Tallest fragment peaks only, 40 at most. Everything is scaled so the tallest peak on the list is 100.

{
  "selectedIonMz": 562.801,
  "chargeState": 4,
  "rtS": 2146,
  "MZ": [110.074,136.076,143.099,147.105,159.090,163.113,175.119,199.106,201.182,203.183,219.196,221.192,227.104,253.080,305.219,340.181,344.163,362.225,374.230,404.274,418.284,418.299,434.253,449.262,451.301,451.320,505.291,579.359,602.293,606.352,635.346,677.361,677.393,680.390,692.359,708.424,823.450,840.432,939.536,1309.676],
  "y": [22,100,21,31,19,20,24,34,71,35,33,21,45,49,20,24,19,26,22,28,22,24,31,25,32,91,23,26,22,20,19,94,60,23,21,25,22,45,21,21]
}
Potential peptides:
1. [iTRAQ8plex]-GSIDYVPELFDEQK[iTRAQ8plex] [good]
Modified residues: an iTRAQ 8-plex tag on the N-terminus and an iTRAQ 8-plex tag on K14; Chemical formula: C88[13C]14H158N22[15N]2O32; Theoretical neutral mass: 2247.1884 Da; Cleavages seen: 6 of 13; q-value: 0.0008; Observed mass: 2247.175 Da; Stretches of unproven order: G1-S2, I3-Y5, P7-F10, E12-Q13
Ions assigned: y1 (451.320); y3 (708.424); y4 (823.450); y8 (1309.676); b2 (449.262); b5 (840.432); Y immonium (136.076)

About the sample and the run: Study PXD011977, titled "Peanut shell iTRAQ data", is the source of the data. The sample comes from Arachis hypogaea. Recorded for this sample: run type: fraction series; material: shell; extract: high-pH reversed-phase peptide fraction; itraq channels: mixed treatment conditions. Proteins were subjected to digestion with trypsin. The spectra were recorded on TripleTOF 5600.